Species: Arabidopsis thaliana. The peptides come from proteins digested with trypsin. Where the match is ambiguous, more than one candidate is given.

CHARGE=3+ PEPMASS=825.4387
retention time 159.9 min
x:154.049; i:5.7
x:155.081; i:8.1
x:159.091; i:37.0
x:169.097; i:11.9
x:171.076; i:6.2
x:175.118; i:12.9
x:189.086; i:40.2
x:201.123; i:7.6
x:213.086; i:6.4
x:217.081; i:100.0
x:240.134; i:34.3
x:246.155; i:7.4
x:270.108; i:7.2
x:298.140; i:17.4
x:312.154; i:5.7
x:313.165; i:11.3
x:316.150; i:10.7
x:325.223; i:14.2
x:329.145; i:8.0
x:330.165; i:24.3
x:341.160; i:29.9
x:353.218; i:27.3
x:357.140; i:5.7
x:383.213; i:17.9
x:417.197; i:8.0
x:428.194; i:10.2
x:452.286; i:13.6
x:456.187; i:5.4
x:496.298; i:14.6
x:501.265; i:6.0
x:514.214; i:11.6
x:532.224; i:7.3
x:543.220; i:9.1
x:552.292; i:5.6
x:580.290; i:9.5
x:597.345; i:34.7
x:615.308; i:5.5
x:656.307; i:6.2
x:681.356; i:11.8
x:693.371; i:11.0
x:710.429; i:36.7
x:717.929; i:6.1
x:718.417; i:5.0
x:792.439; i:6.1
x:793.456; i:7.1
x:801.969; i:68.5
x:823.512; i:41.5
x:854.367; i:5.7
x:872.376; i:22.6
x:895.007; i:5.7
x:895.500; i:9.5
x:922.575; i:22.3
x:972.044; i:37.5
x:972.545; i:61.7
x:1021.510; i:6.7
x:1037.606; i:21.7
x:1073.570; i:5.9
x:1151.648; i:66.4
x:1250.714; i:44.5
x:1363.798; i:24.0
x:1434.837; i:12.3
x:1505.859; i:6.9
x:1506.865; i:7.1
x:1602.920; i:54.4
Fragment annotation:
b2: 217.081
y15++: 801.969
y10: 1151.648
y18++ isotope: 972.545
y15: 1602.920
y11: 1250.714
y7: 823.512
a2: 189.086
y18++: 972.044
Imm-W: 159.091
y6: 710.429
y5: 597.345
int PAA: 240.134
int PGW: 341.160
int PAAL: 353.218
b3: 330.165
y12: 1363.798
b8: 872.376
y8: 922.575
y9: 1037.606
y3: 383.213
int LSD-H2O: 298.140
y4: 496.298
int PAALV: 452.286
y1: 175.118
y13: 1434.837
int PA: 169.097
b5-H2O: 514.214
int LSD: 316.150
int PGWPAA: 580.290
int PG: 155.081
int VND: 329.145
b4: 417.197
int LS: 201.123
y2: 246.155
b5: 532.224
int DPG: 270.108
y15-NH3++: 793.456
int DP: 213.086
y13++: 717.929
y16++: 895.007
b3-H2O: 312.154
int SDPG: 357.140
b8-H2O: 854.367
int DPGW: 456.187
What it could be:
* SELSDPGWPAALVNDVLLTLHAR (prob. 99%)
Modified residues: none | Formula: C111H176N30O34 | Theoretical neutral mass: 2473.2965 Da | Error: -0.9 ppm | Share of listed intensity explained: 88% | Backbone bonds with an ion: 19 of 22 | Precursor neutral mass: 2473.294 Da | Cleavage: one end was not made by the enzyme